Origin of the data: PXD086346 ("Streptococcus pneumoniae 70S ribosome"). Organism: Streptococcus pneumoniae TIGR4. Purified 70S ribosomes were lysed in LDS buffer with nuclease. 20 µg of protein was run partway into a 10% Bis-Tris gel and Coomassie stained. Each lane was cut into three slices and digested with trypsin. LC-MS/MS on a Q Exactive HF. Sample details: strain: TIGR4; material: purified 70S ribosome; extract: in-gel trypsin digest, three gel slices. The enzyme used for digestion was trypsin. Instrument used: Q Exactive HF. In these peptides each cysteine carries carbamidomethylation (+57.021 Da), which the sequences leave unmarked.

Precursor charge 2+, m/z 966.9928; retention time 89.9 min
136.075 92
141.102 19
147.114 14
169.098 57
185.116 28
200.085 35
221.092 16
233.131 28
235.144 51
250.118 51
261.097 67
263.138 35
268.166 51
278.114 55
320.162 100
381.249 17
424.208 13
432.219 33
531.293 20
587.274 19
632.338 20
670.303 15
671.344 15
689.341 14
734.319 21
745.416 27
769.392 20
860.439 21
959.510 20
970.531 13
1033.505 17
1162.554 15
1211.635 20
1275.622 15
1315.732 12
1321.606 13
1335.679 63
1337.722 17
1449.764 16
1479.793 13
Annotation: Imm-Y = 136.075 | y(1) = 147.114 | a(2) = 235.144 | b(2) = 263.138 | int PAV = 268.166 | b(3) = 320.162 | int PAVI = 381.249 | y(4) = 587.274 | y(5) = 734.319 | y(6)-CH4SO = 769.392 | y(8) = 1033.505 | y(9) = 1162.554 | y(10)-CH4SO = 1211.635 | y(10) = 1275.622
ID: VYGAPAVIESLVM(ox)YYNK
Match probability: 99%
Mods: oxidation on M13
Calculated monoisotopic mass: 1931.9703 Da
Share of listed intensity explained: 41%
Bonds covered: 8 of 16